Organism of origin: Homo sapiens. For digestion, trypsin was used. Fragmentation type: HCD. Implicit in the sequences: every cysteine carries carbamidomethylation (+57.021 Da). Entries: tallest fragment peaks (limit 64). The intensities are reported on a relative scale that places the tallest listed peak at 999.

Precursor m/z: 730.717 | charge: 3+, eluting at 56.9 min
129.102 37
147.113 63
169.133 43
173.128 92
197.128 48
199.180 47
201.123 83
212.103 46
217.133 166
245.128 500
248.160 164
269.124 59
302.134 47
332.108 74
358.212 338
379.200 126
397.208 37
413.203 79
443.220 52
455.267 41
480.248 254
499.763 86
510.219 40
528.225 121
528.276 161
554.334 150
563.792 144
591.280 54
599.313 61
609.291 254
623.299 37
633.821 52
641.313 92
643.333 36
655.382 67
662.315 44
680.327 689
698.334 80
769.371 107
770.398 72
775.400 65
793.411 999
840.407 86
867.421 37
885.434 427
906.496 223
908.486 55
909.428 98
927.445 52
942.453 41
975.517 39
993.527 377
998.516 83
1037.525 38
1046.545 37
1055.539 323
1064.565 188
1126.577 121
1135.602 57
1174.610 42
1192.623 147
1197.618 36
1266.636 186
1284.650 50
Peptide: PFIPVTDDLGAASIIAETMTK (high)
Modified residues: none | Formula: C98H160N22O32S | Calculated mass: 2189.1290 Da | Source protein: E3 ubiquitin-protein ligase HERC2 (HERC2, O95714) | Residues: 3495-3515 | Species: Homo sapiens | Observed mass: 2189.129 Da | Residues whose order the peaks leave open: P1-F2
Peak labels: 129.102: y1-H2O, 147.113: y1, 169.133: internal PV-CO, 173.128: internal VT-CO, 197.128: internal PV, 201.123: internal VT, 217.133: a2, 245.128: b2, 248.160: y2, 302.134: internal AET, 332.108: internal TDD, 358.212: b3, 379.200: y3, 397.208: y7 2+, 413.203: internal PVTD, 455.267: b4, 480.248: y4, 554.334: b5, 591.280: y5-H2O, 609.291: y5, 641.313: internal PVTDDL, 655.382: b6, 662.315: y6-H2O, 680.327: y6, 775.400: y7-H2O, 793.411: y7, 867.421: b8-H2O, 885.434: b8, 906.496: y8, 975.517: y9-H2O, 993.527: y9, 998.516: b9, 1037.525: b10-H2O, 1046.545: y10-H2O, 1055.539: b10, 1064.565: y10, 1126.577: b11, 1135.602: y11, 1174.610: y12-H2O, 1192.623: y12, 1197.618: b12, 1266.636: b13-H2O, 1284.650: b13